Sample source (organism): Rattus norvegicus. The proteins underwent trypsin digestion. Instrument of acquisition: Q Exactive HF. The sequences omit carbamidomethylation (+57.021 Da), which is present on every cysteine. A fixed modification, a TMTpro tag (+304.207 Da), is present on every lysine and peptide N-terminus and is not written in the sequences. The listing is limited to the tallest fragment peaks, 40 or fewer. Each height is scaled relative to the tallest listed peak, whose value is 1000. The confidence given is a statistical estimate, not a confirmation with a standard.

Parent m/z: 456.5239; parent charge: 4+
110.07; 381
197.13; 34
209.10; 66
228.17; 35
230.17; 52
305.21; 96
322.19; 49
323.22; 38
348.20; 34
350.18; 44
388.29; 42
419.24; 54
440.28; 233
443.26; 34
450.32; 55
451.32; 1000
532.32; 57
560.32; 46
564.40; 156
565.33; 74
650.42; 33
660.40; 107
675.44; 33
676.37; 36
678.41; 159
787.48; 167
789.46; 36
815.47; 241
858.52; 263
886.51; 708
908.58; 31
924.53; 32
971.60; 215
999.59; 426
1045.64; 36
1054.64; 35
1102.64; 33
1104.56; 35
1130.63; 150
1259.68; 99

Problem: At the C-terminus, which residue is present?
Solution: Lysine, symbol K.

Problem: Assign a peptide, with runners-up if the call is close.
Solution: YPLHAIMEIK 0.99

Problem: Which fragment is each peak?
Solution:
| m/z | ion |
|---|---|
| 451.32 | y1 |
| 564.40 | y2 |
| 565.33 | b2 |
| 678.41 | b3 |
| 815.47 | b4 |
| 886.51 | b5 |
| 999.59 | b6 |
| 1130.63 | b7 |
| 1259.68 | b8 |
| 675.44 | y3-H2O |
| 660.40 | b3-H2O |
| 440.28 | a1 |
| 650.42 | a3 |
| 787.48 | a4 |
| 858.52 | a5 |
| 971.60 | a6 |
| 1102.64 | a7 |
| 209.10 | int(HA) |
| 322.19 | int(LHA) |
| 348.20 | int(PLH) |
| 419.24 | int(PLHA) |
| 532.32 | int(PLHAI) |
| 110.07 | Imm-H |
| 305.21 | whole tag |

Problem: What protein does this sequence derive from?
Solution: Wolframin ER transmembrane glycoprotein (Wfs1, E9PT53), residues 346 to 355.

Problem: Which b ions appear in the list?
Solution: b2, b3, b4, b5, b6, b7 and b8.

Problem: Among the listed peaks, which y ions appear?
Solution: y1 and y2.